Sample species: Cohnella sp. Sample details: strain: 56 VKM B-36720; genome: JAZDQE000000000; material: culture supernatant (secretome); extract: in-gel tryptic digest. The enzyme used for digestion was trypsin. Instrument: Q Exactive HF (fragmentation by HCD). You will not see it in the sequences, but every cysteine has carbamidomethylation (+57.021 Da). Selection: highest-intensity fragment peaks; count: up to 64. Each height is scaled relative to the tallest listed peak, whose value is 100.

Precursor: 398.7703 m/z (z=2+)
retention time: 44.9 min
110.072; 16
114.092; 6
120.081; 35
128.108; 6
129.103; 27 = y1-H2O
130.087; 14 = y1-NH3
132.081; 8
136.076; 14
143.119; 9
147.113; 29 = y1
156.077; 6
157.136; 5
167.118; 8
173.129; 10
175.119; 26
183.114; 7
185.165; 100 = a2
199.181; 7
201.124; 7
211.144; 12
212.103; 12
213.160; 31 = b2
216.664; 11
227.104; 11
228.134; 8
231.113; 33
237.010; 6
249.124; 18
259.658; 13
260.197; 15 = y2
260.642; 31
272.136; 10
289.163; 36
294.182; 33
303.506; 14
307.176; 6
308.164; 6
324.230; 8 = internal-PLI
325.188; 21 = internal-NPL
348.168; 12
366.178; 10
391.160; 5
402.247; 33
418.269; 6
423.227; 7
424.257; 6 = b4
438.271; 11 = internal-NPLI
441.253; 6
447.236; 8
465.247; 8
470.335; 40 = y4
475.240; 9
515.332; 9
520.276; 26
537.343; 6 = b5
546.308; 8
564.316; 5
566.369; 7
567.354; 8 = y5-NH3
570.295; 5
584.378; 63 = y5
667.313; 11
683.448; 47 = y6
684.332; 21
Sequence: IVNPLIK
P(correct): 0.99
PTMs: none | Calculated monoisotopic mass: 795.5218 Da | Precursor error: +5.3 ppm | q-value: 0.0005 | Order taken from the database: none